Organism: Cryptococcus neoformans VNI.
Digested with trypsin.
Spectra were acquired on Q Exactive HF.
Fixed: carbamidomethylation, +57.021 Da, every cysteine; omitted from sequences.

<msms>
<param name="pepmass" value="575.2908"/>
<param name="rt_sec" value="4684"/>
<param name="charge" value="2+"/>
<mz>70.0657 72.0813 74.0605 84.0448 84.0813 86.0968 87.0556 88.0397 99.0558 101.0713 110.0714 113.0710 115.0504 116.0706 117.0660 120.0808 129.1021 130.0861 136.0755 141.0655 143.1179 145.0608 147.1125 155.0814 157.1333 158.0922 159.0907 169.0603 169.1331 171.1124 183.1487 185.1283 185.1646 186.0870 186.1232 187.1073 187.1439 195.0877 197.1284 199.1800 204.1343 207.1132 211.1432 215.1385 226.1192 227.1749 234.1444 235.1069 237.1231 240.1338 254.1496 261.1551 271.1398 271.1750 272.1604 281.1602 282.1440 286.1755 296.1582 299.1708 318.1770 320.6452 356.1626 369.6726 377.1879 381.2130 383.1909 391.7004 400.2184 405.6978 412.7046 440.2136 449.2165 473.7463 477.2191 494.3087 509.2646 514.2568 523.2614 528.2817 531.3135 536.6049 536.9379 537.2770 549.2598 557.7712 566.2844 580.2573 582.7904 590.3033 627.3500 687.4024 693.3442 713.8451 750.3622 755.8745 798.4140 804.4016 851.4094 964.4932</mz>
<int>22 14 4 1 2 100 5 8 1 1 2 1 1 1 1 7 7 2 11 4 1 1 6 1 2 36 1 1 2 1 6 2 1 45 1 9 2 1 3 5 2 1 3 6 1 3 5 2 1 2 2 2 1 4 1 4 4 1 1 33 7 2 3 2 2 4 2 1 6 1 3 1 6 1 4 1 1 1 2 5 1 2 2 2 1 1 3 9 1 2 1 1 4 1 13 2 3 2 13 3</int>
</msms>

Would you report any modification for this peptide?
Modifications to report: none.

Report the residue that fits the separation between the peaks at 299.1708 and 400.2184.
They sit 101.0476 apart, and that matches threonine (T) (residue mass 101.0477).

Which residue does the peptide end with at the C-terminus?
Lysine [K].

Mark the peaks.
147.1125 = y1, 204.1343 = y2, 261.1551 = y3, 318.1770 = y4, 449.2165 = y5, 580.2573 = y6, 693.3442 = y7, 750.3622 = y8, 851.4094 = y9, 964.4932 = y10, 186.0870 = b2, 299.1708 = b3, 400.2184 = b4, 129.1021 = y1-H2O, 130.0861 = y1-NH3, 186.1232 = y2-H2O, 187.1073 = y2-NH3, 473.7463 = y10-H2O^2+, 509.2646 = y11-H2O^2+, 169.0603 = b2-NH3, 281.1602 = b3-H2O, 282.1440 = b3-NH3, 383.1909 = b4-NH3, 440.2136 = b5-NH3, 87.0556 = a1, 158.0922 = a2, 271.1750 = a3, 566.2844 = p-H2O^2+, 115.0504 = int. GG, 143.1179 = int. GL-CO, 157.1333 = int. AL-CO, 171.1124 = int. GL, 185.1283 = int. AL, 187.1439 = int. LT-CO, 197.1284 = int. LT-H2O, 215.1385 = int. LT, 254.1496 = int. LTG-H2O, 272.1604 = int. LTG, 286.1755 = int. ALT, 74.0605 = imm(T), 84.0813 = imm(K-NH3), 86.0968 = imm(L/I)

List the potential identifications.
NALTGLMMGGGK (high)
Likely co-fragmented peptide: LPGQGHYAVGNVFFSK [z=3] - 211.1432 = b2, 234.1444 = y2, 381.2130 = y3, 528.2817 = y4, 590.3033 = b6, 627.3500 = y5, 798.4140 = y7